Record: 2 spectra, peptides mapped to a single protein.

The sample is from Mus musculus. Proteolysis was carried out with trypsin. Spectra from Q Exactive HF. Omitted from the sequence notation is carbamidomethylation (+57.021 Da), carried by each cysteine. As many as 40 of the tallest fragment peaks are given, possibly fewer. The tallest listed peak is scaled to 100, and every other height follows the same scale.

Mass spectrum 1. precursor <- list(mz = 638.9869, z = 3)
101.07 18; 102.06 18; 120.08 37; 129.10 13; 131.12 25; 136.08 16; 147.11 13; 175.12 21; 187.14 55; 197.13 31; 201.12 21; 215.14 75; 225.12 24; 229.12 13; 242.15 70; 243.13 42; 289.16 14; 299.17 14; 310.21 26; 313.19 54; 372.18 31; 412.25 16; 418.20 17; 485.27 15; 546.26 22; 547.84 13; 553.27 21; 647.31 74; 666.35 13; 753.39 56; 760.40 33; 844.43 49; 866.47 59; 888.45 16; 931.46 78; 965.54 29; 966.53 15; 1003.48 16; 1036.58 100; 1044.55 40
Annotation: 175.12 [y1 +R] | 289.16 [y2 +N] | 418.20 [y3 +E] | 546.26 [y4 +Q] | 647.31 [y5 +T] | 760.40 [y6 +L] | 888.45 [y7 +Q] | 1003.48 [y8 +D] | 243.13 [b2 +IE] | 372.18 [b3 +E] | 225.12 [b2-18] | 215.14 [a2] | 299.17 [internal-GQL] | 101.07 [imm. Q] | 102.06 [imm. E]
Matches:
1. IEELEGQLDQLTQENR | 99%

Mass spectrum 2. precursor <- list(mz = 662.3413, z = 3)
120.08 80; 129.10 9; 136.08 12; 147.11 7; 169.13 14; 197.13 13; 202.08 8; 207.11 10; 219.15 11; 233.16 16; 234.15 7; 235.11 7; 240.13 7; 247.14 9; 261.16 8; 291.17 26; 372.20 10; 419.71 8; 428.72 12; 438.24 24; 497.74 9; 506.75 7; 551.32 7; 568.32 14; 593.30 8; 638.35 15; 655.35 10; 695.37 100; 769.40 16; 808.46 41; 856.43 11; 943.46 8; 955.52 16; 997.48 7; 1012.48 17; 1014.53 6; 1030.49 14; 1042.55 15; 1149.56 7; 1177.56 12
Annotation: 147.11 [y1 +K] | 234.15 [y2 +S] | 291.17 [y3 +G] | 438.24 [y4 +F] | 551.32 [y5 +L] | 638.35 [y6 +S] | 695.37 [y7 +G] | 808.46 [y8 +L] | 955.52 [y9 +F] | 1042.55 [y10 +S] | 372.20 [b3 +SQR] | 568.32 [b5 +PV] | 655.35 [b6 +S] | 769.40 [b7 +N] | 856.43 [b8 +S] | 428.72 [b8^2] | 943.46 [b9 +S] | 1030.49 [b10 +S] | 1177.56 [b11 +F] | 129.10 [y1-18] | 419.71 [b8-18^2] | 1012.48 [b10-18] | 506.75 [b10-18^2] | 1149.56 [a11] | 169.13 [internal-PV-28] | 197.13 [internal-PV] | 202.08 [internal-SN] | 207.11 [internal-SF-28] | 233.16 [internal-FL-28] | 235.11 [internal-SF] | 261.16 [internal-FL] | 120.08 [imm. F]
Matches:
1. SQRPVSNSSSFLGSLFGSK | 99%

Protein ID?
IQ motif and SEC7 domain-containing protein 2 (Iqsec2, Q5DU25).

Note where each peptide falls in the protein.
IEELEGQLDQLTQENR (44-59), SQRPVSNSSSFLGSLFGSK (1184-1202).

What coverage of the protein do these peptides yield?
35 of 1478 amino acid residues (2%).